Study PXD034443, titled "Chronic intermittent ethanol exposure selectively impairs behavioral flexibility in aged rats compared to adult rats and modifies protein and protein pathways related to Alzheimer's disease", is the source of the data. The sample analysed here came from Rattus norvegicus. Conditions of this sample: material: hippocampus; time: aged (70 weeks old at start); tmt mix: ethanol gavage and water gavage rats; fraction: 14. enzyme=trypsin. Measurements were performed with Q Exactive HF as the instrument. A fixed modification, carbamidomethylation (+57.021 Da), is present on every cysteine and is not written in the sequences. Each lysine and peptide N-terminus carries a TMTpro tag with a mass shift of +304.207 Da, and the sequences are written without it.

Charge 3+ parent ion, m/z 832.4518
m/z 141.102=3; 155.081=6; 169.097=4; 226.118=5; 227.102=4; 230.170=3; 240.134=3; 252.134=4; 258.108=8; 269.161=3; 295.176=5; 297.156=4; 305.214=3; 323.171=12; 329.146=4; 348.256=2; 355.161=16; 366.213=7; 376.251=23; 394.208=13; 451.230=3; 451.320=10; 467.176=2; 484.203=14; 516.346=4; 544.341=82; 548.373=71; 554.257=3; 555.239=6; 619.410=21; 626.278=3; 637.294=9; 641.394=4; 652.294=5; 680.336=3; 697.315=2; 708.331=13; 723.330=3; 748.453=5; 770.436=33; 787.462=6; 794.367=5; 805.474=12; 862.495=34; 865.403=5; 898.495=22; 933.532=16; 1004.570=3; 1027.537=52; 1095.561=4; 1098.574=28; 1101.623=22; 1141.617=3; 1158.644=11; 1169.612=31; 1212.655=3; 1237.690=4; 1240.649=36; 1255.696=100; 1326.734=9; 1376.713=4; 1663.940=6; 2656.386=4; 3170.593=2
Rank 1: APAPEQEAAAPGPAAGGEAPK - secure, 99%
Precursor error: +0.9 ppm | Bonds covered: 19 of 20 | Specificity: one end was not made by the enzyme | Order not fixed by the main ion series: P2-A3
Ions assigned: internal PA-CO 141.102, internal PG 155.081, internal PA 169.097, internal APG 226.118, internal PE 227.102, internal AAP 240.134, internal PGP 252.134, internal EQ 258.108, internal AAPG 297.156, intact tag 305.214, internal APGP 323.171, internal QEA 329.146, a1 348.256, internal PEQ 355.161, y4-NH3++ 366.213, b1 376.251, internal PGPAA 394.208, internal PGPAAG 451.230, y1 451.320, internal PEQE 484.203, a3 516.346, b3 544.341, y2 548.373, internal PEQEA 555.239, y3 619.410, internal PEQEAA 626.278, b4 641.394, internal PAPEQE 652.294, y4 748.453, b5 770.436, y5-H2O 787.462, y5 805.474, y6 862.495, b6 898.495, y7 933.532, y8 1004.570, b7 1027.537, b8 1098.574, y9 1101.623, y10-NH3 1141.617, y10 1158.644, b9 1169.612, a10 1212.655, y11-H2O 1237.690, b10 1240.649, y11 1255.696, y12 1326.734, b12-H2O 1376.713